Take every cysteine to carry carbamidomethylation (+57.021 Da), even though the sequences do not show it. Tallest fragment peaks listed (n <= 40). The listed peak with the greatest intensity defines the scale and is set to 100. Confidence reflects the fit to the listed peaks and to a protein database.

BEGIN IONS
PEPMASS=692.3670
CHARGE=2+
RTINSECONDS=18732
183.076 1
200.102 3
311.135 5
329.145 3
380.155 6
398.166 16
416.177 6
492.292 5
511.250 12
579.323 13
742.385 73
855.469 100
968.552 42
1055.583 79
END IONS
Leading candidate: [Acetyl]-GTQSLIYSFVAR
ID confidence: confident
Modified residues: acetylation on the N-terminus
Molecular formula: C63H98N16O19
Mass error: +0.0 ppm
Cleavages seen: 6 of 11
Neutral mass: 1382.719 Da
Stretches of unproven order: G1-Q3, F9-R12
Peak annotations:
m/z 183.076: b2-H2O+
m/z 311.135: b3-H2O+
m/z 329.145: b3+
m/z 398.166: b4-H2O+
m/z 416.177: b4+
m/z 492.292: y4+
m/z 511.250: b5-H2O+
m/z 579.323: y5+
m/z 742.385: y6+
m/z 855.469: y7+
m/z 968.552: y8+
m/z 1055.583: y9+

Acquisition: Species of origin: Physcomitrium patens. Digestion protease: trypsin. MS/MS acquired on LTQ Orbitrap Velos.